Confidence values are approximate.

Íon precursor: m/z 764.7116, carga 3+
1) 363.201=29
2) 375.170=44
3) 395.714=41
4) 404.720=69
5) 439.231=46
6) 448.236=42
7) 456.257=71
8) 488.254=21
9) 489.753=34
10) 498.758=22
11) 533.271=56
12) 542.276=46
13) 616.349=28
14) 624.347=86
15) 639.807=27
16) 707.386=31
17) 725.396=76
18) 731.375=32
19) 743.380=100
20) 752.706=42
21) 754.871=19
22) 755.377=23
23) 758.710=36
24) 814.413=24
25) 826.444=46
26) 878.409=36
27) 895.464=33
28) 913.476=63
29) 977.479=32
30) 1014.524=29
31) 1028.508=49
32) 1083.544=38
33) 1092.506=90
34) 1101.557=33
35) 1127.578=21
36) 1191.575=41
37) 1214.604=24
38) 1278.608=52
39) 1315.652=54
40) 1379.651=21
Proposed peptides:
1) RGELPATTSTSVDVM[Oxidation]DKLC[Nethylmaleimide]K - 99%
PTMs: oxidation on M15 and N-ethylmaleimide on C19
Elemental formula: C95H162N26O35S2
Share of listed intensity explained: 87%
Cleavages seen: 14 of 19
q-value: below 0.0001
Residues the ladder does not order: R1-L4, P5-A6, C19-K20
What each peak is: 375.170 y2, 488.254 y3, 616.349 y4, 731.375 y5, 878.409 y6, 977.479 y7, 1092.506 y8, 1191.575 y9, 1278.608 y10, 639.807 y10^2, 1379.651 y11, 456.257 b4, 624.347 b6, 725.396 b7, 363.201 b7^2, 826.444 b8, 913.476 b9, 1014.524 b10, 1101.557 b11, 1315.652 b13, 814.413 y6-CH4SO, 1028.508 y8-CH4SO, 1127.578 y9-CH4SO, 1214.604 y10-CH4SO, 439.231 b4-NH3, 707.386 b7-H2O, 404.720 b8-H2O^2, 895.464 b9-H2O, 448.236 b9-H2O^2, 498.758 b10-H2O^2, 1083.544 b11-H2O, 542.276 b11-H2O^2, 743.380 p-CH4SO^3, 758.710 p-H2O^3

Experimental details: Species of origin: Drosophila melanogaster. Recorded for this sample: strain: S2R+; material: cells; genotype: control knockdown (lacZ dsRNA). Proteins were digested with trypsin. MS instrument: Q Exactive Plus | fragmentation: HCD.